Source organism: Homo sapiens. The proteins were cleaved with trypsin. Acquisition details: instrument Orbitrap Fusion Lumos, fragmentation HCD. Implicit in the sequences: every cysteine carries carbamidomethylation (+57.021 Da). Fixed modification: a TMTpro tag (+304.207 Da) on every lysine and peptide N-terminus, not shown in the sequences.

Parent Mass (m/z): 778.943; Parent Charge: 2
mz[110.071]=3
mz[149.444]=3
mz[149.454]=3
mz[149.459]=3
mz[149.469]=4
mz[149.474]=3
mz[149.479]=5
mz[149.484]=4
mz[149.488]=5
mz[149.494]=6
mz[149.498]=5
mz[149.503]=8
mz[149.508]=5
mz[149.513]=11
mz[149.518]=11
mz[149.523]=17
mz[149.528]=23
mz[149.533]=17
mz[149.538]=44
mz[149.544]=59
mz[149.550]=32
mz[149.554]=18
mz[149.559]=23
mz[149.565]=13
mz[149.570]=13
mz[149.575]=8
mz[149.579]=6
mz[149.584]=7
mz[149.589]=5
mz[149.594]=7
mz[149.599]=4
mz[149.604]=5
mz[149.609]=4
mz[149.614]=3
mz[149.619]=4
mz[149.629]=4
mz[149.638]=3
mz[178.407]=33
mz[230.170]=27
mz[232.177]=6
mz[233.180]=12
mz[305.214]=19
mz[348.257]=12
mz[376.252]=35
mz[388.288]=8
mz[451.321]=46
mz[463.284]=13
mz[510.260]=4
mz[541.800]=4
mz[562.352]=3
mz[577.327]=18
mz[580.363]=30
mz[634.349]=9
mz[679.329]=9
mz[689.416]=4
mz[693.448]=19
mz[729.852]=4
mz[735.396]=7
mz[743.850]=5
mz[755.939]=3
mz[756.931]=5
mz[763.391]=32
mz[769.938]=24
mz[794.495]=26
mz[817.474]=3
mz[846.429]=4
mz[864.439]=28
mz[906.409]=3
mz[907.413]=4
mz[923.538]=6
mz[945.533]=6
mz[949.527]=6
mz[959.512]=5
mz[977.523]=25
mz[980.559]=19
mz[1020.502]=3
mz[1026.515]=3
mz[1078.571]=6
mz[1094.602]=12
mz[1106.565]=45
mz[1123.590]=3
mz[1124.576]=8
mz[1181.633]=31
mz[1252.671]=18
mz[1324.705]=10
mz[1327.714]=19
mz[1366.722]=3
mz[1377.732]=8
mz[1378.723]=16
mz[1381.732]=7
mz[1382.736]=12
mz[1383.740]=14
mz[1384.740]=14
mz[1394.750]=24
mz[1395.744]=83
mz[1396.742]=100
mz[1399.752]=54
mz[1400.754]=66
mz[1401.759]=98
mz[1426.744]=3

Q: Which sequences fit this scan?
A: ASNGETLEK 99%

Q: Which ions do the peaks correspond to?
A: 305.21 tag ion | 348.26 a1 | 376.25 b1 | 451.32 y1 | 463.28 b2 | 562.35 y2-H2O | 577.33 b3 | 580.36 y2 | 634.35 b4 | 693.45 y3 | 735.40 a5 | 763.39 b5 | 769.94 parent-H2O^2+ | 794.50 y4 | 846.43 b6-H2O | 864.44 b6 | 923.54 y5 | 949.53 a7 | 959.51 b7-H2O | 977.52 b7 | 980.56 y6 | 1078.57 a8 | 1094.60 y7 | 1106.57 b8 | 1181.63 y8

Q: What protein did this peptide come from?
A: Migration and invasion enhancer 1 (MIEN1, Q9BRT3), residues 96 to 104.

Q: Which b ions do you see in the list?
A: b1, b2, b3, b4, b5, b6, b7 and b8.

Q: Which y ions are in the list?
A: y1, y2, y3, y4, y5, y6, y7 and y8.

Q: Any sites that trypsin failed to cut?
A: No, none.